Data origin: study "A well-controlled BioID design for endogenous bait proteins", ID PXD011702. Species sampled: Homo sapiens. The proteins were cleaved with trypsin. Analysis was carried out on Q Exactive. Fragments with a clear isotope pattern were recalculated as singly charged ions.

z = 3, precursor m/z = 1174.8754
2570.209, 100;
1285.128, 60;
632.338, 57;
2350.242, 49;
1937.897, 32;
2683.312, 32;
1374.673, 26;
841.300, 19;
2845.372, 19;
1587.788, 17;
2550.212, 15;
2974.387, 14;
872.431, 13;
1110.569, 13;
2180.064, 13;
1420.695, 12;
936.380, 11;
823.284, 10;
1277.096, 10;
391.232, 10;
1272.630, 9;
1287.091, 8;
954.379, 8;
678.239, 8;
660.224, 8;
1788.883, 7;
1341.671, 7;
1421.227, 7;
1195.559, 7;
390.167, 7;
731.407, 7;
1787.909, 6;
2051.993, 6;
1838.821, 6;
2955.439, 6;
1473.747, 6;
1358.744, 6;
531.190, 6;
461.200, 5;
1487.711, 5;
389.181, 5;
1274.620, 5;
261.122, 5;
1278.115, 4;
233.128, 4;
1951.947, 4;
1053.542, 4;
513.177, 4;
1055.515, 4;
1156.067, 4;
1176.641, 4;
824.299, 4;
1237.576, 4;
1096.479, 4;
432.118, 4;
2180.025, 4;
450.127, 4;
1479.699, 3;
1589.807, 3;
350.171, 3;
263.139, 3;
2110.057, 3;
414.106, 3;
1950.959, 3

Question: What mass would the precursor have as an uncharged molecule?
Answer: It comes to 3521.604 Da, via (m/z − 1.00728) × 3.

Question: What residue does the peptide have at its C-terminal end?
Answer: Lysine [K].

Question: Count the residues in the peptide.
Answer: Residues: 33.

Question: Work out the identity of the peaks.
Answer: y3 +PFK = 391.232, y6 +PGS = 632.338, y7 +V = 731.407, y10 +GHQ = 1053.542, y11 +G = 1110.569, y13 +TY = 1374.673, y14 +V = 1473.747, y15 +N = 1587.788, y17 +SL = 1787.909, y18 +Y = 1950.959, y19 +T = 2051.993, y21 +AG = 2180.064, y24 2+ +PYE = 1285.128, y25 2+ +I = 1341.671, y26 +Y = 2845.372, y27 +E = 2974.387, y27 2+ = 1487.711, b5 = 450.127, b7 +VE = 678.239, b8 +Y = 841.300, b9 +I = 954.379, b5-H2O = 432.118, b6-H2O = 531.190, b7-H2O = 660.224, b8-H2O = 823.284, b9-H2O = 936.380, int(PY-CO) = 233.128, int(PY) = 261.122, int(GSPF) = 389.181, int(PYE) = 390.167, int(PYEA) = 461.200, y18 13C = 1951.947

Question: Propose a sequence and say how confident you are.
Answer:
1. DGSCSVEYIPYEAGTYSLNVTYGGHQVPGSPFK	secure

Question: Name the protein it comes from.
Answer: Filamin-A (FLNA, P21333), residues 1407 to 1439.

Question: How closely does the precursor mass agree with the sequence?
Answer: The error is -1.2 ppm relative to the theoretical m/z of 1174.8768.

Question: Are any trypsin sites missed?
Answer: No missed cleavages.

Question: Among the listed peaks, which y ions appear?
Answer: y3, y6, y7, y10, y11, y13, y14, y15, y17, y18, y19, y21, y24, y25, y26 and y27.